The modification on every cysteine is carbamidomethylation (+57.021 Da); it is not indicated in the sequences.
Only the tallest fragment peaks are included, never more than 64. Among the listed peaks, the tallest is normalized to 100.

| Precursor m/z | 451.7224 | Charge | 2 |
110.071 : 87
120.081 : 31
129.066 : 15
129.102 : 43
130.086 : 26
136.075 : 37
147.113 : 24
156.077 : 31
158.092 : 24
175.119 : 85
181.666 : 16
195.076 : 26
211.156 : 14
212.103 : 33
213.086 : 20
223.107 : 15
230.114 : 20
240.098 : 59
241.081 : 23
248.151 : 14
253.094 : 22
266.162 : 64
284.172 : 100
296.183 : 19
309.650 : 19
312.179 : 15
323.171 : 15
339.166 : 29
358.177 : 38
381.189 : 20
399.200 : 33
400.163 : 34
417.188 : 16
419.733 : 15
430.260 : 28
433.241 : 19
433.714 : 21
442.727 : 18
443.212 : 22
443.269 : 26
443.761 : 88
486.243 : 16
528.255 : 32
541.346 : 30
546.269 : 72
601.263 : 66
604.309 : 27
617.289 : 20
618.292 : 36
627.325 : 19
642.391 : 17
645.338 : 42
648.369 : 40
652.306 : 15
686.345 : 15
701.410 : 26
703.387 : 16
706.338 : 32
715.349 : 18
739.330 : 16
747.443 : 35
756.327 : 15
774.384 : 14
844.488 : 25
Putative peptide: QEVFDHK - 0.99
Monoisotopic mass: 901.4294 Da
Bond coverage: 6 of 6
Protein: Possible acyltransferase (Rv3816c, O07807)
Observed mass: 901.430 Da
Residues the ladder does not order: none
Ion assignments:
110.071 : 87 imm(H)
120.081 : 31 imm(F)
129.066 : 15 ?
129.102 : 43 y1-H2O
130.086 : 26 y1-NH3
136.075 : 37 ?
147.113 : 24 y1
156.077 : 31 ?
158.092 : 24 ?
175.119 : 85 ?
181.666 : 16 ?
195.076 : 26 ?
211.156 : 14 ?
212.103 : 33 ?
213.086 : 20 ?
223.107 : 15 ?
230.114 : 20 a2
240.098 : 59 b2-H2O
241.081 : 23 b2-NH3
248.151 : 14 ?
253.094 : 22 ?
266.162 : 64 y2-H2O
284.172 : 100 y2
296.183 : 19 ?
309.650 : 19 ?
312.179 : 15 ?
323.171 : 15 y5++
339.166 : 29 b3-H2O
358.177 : 38 ?
381.189 : 20 y3-H2O
399.200 : 33 y3
400.163 : 34 int FDH
417.188 : 16 ?
419.733 : 15 ?
430.260 : 28 ?
433.241 : 19 ?
433.714 : 21 ?
442.727 : 18 ?
443.212 : 22 precursor-NH3++
443.269 : 26 ?
443.761 : 88 ?
486.243 : 16 b4-H2O
528.255 : 32 y4-H2O
541.346 : 30 ?
546.269 : 72 y4
601.263 : 66 b5-H2O
604.309 : 27 ?
617.289 : 20 ?
618.292 : 36 ?
627.325 : 19 y5-H2O
642.391 : 17 ?
645.338 : 42 y5
648.369 : 40 ?
652.306 : 15 ?
686.345 : 15 ?
701.410 : 26 ?
703.387 : 16 ?
706.338 : 32 ?
715.349 : 18 ?
739.330 : 16 ?
747.443 : 35 ?
756.327 : 15 b6
774.384 : 14 y6
844.488 : 25 ?
Another precursor seems to contribute: RVTALTSR [z=2] - 175.119 y1, 541.346 b5, 642.391 b6, 648.369 y6, 747.443 y7

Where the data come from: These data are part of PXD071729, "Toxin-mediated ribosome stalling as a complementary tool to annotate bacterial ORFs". The biological source of the sample is Mycobacterium tuberculosis H37Rv. Digestion protease: trypsin. Mass spectrometer: Orbitrap Eclipse.